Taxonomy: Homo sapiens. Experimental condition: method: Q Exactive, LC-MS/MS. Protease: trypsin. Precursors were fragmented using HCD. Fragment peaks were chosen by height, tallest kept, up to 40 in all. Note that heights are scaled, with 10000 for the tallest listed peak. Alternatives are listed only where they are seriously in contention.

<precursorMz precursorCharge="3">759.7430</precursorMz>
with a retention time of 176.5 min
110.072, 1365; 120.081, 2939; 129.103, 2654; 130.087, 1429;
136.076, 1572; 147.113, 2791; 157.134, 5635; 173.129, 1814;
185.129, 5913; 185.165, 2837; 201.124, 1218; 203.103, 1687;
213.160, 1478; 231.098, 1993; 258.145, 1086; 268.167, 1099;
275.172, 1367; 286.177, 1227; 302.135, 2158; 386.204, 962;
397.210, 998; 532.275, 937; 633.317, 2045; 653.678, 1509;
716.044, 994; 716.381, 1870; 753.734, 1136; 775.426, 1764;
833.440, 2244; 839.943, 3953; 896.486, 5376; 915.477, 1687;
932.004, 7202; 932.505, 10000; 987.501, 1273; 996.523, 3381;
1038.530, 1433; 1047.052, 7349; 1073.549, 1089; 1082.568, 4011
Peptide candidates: {"IATEAIENFRTVVSLTQEQK": "secure"}
PTMs: none; Chemical formula: C99H165N27O34; Explained intensity: 86%; Bonds covered: 13 of 19; Protein: ATP-dependent translocase ABCB1 (ABCB1, P08183); Taxon: Homo sapiens; Observed mass: 2276.207 Da
Peak identities: 120.08 imm(F), 129.10 y1-H2O, 130.09 y1-NH3, 147.11 y1, 157.13 a2, 173.13 internal TV-CO, 185.13 b2, 201.12 internal TV, 203.10 internal TE-CO, 231.10 internal TE, 258.15 y2-NH3, 268.17 b3-H2O, 275.17 y2, 286.18 b3, 302.14 internal ATE, 386.20 y3-H2O, 397.21 b4-H2O, 532.28 y4, 633.32 y5, 753.73 precursor-H2O+++, 775.43 y13++, 833.44 y7, 839.94 y14++, 896.49 y15++, 915.48 y8-NH3, 932.00 y16++, 932.51 y8, 996.52 y17++, 1038.53 y18-NH3++, 1047.05 y18++, 1082.57 y19++